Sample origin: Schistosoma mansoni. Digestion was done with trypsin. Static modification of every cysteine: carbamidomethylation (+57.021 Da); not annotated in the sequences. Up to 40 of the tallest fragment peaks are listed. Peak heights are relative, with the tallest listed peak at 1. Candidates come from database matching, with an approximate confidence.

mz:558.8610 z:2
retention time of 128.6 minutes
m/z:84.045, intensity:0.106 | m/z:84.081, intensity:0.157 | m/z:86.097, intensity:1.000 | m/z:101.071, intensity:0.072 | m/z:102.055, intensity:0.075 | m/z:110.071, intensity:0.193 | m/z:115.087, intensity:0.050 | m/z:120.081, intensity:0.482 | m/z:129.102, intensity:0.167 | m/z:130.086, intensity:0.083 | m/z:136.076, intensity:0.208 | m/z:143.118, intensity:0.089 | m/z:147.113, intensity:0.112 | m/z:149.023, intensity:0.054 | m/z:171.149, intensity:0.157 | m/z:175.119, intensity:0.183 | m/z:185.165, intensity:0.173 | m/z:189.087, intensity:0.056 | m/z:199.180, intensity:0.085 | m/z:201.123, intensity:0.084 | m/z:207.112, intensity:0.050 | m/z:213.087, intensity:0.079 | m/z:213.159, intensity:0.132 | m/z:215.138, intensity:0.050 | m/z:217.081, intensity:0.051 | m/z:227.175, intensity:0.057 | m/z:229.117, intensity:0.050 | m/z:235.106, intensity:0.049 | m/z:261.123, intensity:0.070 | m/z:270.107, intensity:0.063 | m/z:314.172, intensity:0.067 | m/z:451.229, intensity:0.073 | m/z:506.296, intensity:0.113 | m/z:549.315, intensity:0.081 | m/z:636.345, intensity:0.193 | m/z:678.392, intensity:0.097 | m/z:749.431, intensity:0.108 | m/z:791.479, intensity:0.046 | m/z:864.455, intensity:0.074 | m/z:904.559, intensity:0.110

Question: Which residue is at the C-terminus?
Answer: Arginine, R.

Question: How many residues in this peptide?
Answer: It contains 9 residues.

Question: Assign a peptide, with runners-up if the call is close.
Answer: VILLYVIQR
Chance of being right: 99%

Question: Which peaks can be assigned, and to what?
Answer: 86.097 is Imm-L/I, 136.076 is Imm-Y, 175.119 is y1, 185.165 is a2, 213.159 is b2, 904.559 is y7, 84.045 is Imm-Q-NH3, 678.392 is y5, 101.071 is Imm-Q, 791.479 is y6